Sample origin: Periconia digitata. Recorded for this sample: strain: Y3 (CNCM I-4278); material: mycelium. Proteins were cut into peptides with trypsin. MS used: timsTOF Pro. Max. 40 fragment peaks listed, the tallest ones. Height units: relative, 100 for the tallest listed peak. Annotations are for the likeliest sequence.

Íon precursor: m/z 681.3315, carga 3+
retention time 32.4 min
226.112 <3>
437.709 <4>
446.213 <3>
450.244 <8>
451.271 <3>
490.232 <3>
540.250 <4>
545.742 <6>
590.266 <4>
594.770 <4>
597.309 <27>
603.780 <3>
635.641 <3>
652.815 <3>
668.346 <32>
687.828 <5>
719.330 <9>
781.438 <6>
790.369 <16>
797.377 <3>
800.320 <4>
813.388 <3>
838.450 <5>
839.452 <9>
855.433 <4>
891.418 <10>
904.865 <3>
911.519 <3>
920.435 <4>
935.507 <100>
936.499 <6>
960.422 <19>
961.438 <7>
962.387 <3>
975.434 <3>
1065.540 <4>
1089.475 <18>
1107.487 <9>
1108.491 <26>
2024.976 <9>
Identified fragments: 450.244 y4, 597.309 y5, 668.346 y6, 781.438 y7, 838.450 y8, 935.507 y9, 719.330 b6, 790.369 b7, 891.418 b8, 446.213 b8^2+, 1107.487 b10, 687.828 b13^2+, 961.438 b9-17, 1089.475 b10-18, 545.742 b10-17^2+
First choice: KQDFAEATSEPGLAFAFGR, 0.99
Chemical formula: C92H136N24O29; Theoretical neutral mass: 2040.9905 Da; Cleavages seen: 9 of 18; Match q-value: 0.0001; Measured neutral mass: 2040.973 Da; Order not fixed by the main ion series: K1-E6, S9-E10, A16-R19